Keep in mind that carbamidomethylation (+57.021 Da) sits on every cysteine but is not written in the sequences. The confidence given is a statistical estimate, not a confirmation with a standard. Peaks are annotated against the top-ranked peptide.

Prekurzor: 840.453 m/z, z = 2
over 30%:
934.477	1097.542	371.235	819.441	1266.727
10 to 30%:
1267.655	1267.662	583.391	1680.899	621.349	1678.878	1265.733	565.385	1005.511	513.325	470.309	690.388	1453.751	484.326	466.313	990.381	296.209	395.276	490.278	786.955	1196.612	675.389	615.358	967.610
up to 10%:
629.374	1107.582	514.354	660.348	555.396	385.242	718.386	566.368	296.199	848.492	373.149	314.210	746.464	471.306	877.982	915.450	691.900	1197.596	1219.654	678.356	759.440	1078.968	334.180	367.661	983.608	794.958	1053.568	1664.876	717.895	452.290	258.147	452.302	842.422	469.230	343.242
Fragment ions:
ion	m/z
y_5	621.35
y_8	934.48
y_9	1097.54
y_10	1196.61
y_11	1267.66
y_13	1453.75
b_3	314.21
b_5	484.33
b_6	583.39
b_7	746.46
b_3-H2O	296.20
b_4-H2O	395.28
b_5-H2O	466.31
b_6-H2O	565.39
a_6	555.40
internal SVA	258.15
internal AVY	334.18
internal LSVA	371.24
Candidates, best first:
  ILSVAVYPSEFGLER - highly likely
Mods: none | Molecular formula: C78H122N18O23 | Bonds covered: 7 of 14 | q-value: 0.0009 | Precursor neutral mass: 1678.891 Da | Order taken from the database: P8-E10, F11-R15

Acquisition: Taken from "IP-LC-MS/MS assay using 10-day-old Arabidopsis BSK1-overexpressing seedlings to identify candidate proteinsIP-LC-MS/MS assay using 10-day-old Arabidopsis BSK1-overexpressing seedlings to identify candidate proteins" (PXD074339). This one is from Arabidopsis thaliana. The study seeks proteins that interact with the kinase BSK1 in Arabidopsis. Sample details: material: seedlings; time: 10 days; extract: anti-GFP immunoprecipitation. enzyme=trypsin. For these measurements the instrument was timsTOF Pro and fragmentation was done by CID.